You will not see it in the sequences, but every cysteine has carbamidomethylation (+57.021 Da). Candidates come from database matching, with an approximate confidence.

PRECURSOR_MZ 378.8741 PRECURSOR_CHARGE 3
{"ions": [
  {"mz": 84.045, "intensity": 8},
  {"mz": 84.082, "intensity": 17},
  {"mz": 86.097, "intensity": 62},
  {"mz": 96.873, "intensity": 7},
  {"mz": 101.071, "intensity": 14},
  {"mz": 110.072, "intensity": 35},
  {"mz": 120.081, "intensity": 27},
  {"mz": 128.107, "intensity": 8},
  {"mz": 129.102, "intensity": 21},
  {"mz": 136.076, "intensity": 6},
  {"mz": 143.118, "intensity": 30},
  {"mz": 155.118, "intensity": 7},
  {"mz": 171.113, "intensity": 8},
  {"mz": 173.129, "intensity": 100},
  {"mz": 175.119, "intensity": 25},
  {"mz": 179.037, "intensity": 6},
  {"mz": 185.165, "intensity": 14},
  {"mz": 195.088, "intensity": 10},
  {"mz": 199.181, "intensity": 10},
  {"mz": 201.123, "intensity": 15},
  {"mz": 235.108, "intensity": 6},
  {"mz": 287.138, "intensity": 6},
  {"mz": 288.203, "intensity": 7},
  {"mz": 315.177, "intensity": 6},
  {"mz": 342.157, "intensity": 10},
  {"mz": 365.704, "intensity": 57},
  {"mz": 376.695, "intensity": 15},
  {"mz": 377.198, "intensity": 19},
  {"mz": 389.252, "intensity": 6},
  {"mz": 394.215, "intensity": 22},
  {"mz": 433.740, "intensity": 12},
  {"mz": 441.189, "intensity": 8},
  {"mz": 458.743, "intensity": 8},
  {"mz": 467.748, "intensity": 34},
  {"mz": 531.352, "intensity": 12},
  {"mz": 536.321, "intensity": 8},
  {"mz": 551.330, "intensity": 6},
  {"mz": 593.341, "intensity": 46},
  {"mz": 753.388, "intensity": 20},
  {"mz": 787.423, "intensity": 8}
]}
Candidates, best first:
  TVFGHGFLTR: 99%
Modified residues: none
Formula: C53H79N15O13
Calculated monoisotopic mass: 1133.5982 Da
Mass error: +2.0 ppm
Share of listed intensity explained: 63%
Cleavages seen: 7 of 9
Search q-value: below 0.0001
Residues the ladder does not order: T1-V2, L8-T9
Fragment annotation: 175.119 [y1+] | 389.252 [y3+] | 536.321 [y4+] | 593.341 [y5+] | 365.704 [y6++] | 787.423 [y7+] | 394.215 [y7++] | 467.748 [y8++] | 201.123 [b2+] | 458.743 [y8-H2O++] | 173.129 [a2+] | 195.088 [internal-GH] | 342.157 [internal-FGH] | 86.097 [imm(L/I)] | 110.072 [imm(H)] | 120.081 [imm(F)]

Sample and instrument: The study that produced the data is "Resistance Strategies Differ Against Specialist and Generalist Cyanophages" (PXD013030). Sample details: organism: Synechococcus; treatment: cyanophage infection. Proteins were subjected to digestion with trypsin. MS/MS on Q Exactive, fragmentation by HCD.